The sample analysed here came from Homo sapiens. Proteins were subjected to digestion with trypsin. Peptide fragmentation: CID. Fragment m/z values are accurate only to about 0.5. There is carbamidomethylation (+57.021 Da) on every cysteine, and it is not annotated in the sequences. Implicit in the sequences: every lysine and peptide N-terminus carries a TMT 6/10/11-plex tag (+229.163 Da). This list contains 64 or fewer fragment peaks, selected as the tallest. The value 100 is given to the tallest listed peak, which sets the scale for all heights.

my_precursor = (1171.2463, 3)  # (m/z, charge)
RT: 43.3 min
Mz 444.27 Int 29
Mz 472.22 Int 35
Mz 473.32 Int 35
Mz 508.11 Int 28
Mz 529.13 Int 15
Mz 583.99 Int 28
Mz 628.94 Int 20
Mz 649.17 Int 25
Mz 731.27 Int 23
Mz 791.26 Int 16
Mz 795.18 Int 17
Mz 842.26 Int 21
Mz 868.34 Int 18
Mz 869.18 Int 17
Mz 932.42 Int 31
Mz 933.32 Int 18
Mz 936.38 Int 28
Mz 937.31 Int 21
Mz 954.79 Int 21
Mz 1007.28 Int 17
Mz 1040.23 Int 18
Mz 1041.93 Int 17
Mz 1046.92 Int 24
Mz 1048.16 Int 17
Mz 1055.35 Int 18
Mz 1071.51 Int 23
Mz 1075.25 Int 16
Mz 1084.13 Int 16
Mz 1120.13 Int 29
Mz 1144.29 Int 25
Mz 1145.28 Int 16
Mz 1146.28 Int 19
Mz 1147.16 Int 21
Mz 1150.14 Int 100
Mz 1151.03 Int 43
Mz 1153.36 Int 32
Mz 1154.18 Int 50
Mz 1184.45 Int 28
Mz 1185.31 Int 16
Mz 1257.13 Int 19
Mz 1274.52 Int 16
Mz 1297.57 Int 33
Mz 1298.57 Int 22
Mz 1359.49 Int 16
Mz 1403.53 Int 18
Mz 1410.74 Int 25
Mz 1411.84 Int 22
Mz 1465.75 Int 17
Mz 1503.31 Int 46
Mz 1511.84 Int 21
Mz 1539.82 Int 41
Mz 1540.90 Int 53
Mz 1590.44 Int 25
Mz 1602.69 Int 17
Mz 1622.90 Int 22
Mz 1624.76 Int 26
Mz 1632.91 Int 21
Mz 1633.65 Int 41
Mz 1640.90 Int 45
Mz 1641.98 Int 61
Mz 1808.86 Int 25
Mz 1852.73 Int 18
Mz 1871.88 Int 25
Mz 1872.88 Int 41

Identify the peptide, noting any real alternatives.
NQPGNTLTEILETPATAQQEVDHATDM[Oxidation]VSR 0.99

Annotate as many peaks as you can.
444.27 [a2], 472.22 [b2], 508.11 [y4], 795.18 [y7], 932.42 [y8], 933.32 [y8 iso1], 936.38 [y17²⁺ or b7-H2O], 1055.35 [b8 or b18²⁺], 1146.28 [y10], 1184.45 [b9], 1185.31 [b9 iso1], 1297.57 [b10], 1298.57 [b10 iso1], 1359.49 [b23²⁺], 1403.53 [y12], 1410.74 [b11], 1411.84 [b11 iso1], 1511.84 [y28-H2O²⁺ or a12], 1539.82 [b12], 1602.69 [y14], 1622.90 [b13-H2O], 1640.90 [b13], 1808.86 [b15], 1871.88 [y17]

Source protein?
Ras GTPase-activating-like protein IQGAP2 (IQGAP2, Q13576), residues 1313 to 1342.

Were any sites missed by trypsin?
The peptide contains none.

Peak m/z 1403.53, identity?
It is y12 at m/z 1403.53: the last 12 residues (QEVDHATDMVSR), charge 1+.

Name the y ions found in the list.
y4, y7, y8, y10, y12, y14 and y17.